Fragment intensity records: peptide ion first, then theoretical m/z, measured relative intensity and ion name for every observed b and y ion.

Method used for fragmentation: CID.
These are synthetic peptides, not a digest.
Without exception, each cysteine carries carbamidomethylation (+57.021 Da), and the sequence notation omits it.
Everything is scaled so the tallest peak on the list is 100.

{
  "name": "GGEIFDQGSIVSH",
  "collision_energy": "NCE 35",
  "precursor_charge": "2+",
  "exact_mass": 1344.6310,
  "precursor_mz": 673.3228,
  "masses": [243.109,244.093,300.161,342.177,357.177,455.261,495.238,504.245,542.293,551.780,599.315,616.301,619.272,644.812,727.373,747.331,804.352,842.400,891.384,989.469,1004.468,1102.553,1103.537,1190.569],
  "heights": [11,10,2,23,16,12,2,18,15,23,48,12,13,9,16,20,6,71,8,100,21,9,18,3],
  "label": ["y2","b3","y6²⁺","y3","b4","y4","y9²⁺","b5","y5","y10²⁺","y6","y11²⁺","b6","y12²⁺","y7","b7","b8","y8","b9","y9","b10","y10","b11","b12"]
}

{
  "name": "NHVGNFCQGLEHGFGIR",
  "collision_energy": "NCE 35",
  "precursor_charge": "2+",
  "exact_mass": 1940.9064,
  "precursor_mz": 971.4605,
  "masses": [288.203,345.224,351.178,408.199,479.203,492.293,493.264,507.714,522.242,549.314,628.777,637.309,669.310,686.373,697.307,710.843,725.818,767.865,796.375,799.352,815.416,827.863,829.341,845.910,884.405,914.439,928.500,957.400,985.521,1014.421,1113.580,1127.505,1256.548,1273.611,1393.607,1420.679,1450.628,1534.722,1591.743,1597.696,1654.718,1690.812,1767.802],
  "heights": [2,6,22,4,2,8,1,1,8,35,1,1,17,72,4,2,2,3,19,7,35,3,13,100,5,55,13,15,37,5,20,21,41,43,27,24,7,13,88,7,2,30,12],
  "label": ["y2","y3","b3","b4","b8²⁺","y4","y9²⁺","b9²⁺","b5","y5","b11²⁺","y11²⁺","b6","y6","b12²⁺","y12²⁺","b13²⁺","y13²⁺","y14²⁺","b14²⁺","y7","b15²⁺","b7","y15²⁺","b16²⁺","y16²⁺","y8","b8","y9","b9","y10","b10","b11","y11","b12","y12","b13","y13","y14","b14","b15","y15","b16"]
}

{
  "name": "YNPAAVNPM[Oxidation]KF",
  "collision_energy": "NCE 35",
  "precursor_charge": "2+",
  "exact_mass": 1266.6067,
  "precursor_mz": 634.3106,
  "masses": [278.114,294.181,375.166,441.217,446.203,447.231,495.758,517.241,538.269,551.771,552.779,616.309,652.312,730.352,751.381,822.418,893.455,974.440,990.508,1102.535],
  "heights": [29,6,3,2,6,2,100,8,25,15,7,57,29,12,17,14,3,6,59,1],
  "label": ["b2","y2","b3","y3","b4","y8²⁺","y9²⁺","b5","y4","b10²⁺","y10²⁺","b6","y5","b7","y6","y7","y8","b9","y9","b10"]
}

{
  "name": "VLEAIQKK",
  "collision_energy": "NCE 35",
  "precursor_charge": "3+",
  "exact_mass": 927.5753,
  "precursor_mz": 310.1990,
  "masses": [147.113,213.160,294.197,358.719,403.266,413.239,415.261,587.388],
  "heights": [2,17,4,100,3,2,96,2],
  "label": ["y1","b2","y5²⁺","y6²⁺","y3","b4","y7²⁺","y5"]
}

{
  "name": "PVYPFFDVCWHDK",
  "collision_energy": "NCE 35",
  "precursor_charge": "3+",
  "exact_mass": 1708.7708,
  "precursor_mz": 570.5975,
  "masses": [197.128,262.140,360.192,373.158,399.199,422.692,457.245,480.206,553.740,585.278,604.313,627.274,675.800,724.826,745.309,751.381,757.332,782.340,806.866,844.377,866.408,959.404,965.477,1106.472,1253.541],
  "heights": [9,3,6,3,3,19,6,6,24,7,9,3,40,7,11,3,100,6,13,4,11,4,2,2,1],
  "label": ["b2","y2","b3","y5²⁺","y3","y6²⁺","b4","y7²⁺","y8²⁺","y4","b5","y9²⁺","y10²⁺","b11²⁺","y5","b6","y11²⁺","b12²⁺","y12²⁺","y6","b7","y7","b8","y8","y9"]
}

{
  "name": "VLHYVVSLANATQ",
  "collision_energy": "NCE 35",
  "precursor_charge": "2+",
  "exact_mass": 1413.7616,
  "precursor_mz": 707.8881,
  "masses": [213.160,248.124,319.161,350.219,399.729,433.204,456.271,491.790,504.241,513.282,548.811,584.330,612.350,617.325,634.854,658.354,711.419,798.451,803.426,902.494,911.535,982.572,1065.557,1096.615,1167.652,1202.616,1268.700],
  "heights": [2,39,12,10,3,29,3,2,45,16,10,46,83,27,95,9,8,23,28,5,41,95,4,36,100,1,96],
  "label": ["b2","y2","y3","b3","b7²⁺","y4","b8²⁺","b9²⁺","y5","b4","b10²⁺","b11²⁺","b5","y6","b12²⁺","y12²⁺","b6","b7","y8","y9","b8","b9","y10","b10","b11","y11","b12"]
}

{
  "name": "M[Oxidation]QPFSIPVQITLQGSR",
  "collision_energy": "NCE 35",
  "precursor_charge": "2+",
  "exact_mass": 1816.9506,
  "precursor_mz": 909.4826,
  "masses": [276.101,319.172,373.154,447.231,520.222,549.817,560.315,607.254,661.363,720.339,771.936,774.447,835.965,902.505,1001.574,1098.627,1157.602,1211.711,1258.650,1298.743,1371.734,1499.793,1542.864],
  "heights": [2,1,1,2,4,2,3,2,8,17,29,5,1,2,1,100,3,9,1,6,1,2,18],
  "label": ["b2","y3","b3","y4","b4","y10²⁺","y5","b5","y6","b6","y14²⁺","y7","y15²⁺","y8","y9","y10","b10","y11","b11","y12","b12","b13","y14"]
}

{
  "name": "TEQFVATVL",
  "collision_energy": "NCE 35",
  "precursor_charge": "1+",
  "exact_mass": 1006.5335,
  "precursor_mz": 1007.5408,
  "masses": [502.324,605.293,676.330,777.451,876.446],
  "heights": [2,12,20,33,100],
  "label": ["y5","b5","b6","y7","b8"]
}

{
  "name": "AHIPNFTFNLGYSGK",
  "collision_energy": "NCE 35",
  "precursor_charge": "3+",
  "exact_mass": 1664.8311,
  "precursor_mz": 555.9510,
  "masses": [204.134,209.103,291.166,312.671,322.187,340.679,369.693,391.203,443.227,454.230,464.737,493.751,511.251,521.759,533.283,567.285,578.301,606.812,624.335,672.833,680.352,688.343,731.859,738.378,760.370,781.399,885.446,928.468,986.494,1042.510],
  "heights": [2,2,8,2,7,4,7,28,23,10,13,12,78,27,8,2,100,15,19,3,18,9,11,36,2,12,30,5,4,4],
  "label": ["y2","b2","y3","y6²⁺","b3","b6²⁺","y7²⁺","b7²⁺","y8²⁺","y4","b8²⁺","y9²⁺","y5","b9²⁺","b5","y10²⁺","b10²⁺","b11²⁺","y6","y12²⁺","b6","b12²⁺","b13²⁺","y7","b14²⁺","b7","y8","b8","y9","b9"]
}

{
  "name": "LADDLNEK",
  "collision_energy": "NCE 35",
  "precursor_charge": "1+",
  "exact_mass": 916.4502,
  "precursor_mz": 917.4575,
  "masses": [276.155,300.155,390.198,415.182,503.282,528.266,618.309,642.309,733.336,771.352,804.373],
  "heights": [4,2,43,16,79,15,100,18,46,49,10],
  "label": ["y2","b3","y3","b4","y4","b5","y5","b6","y6","b7","y7"]
}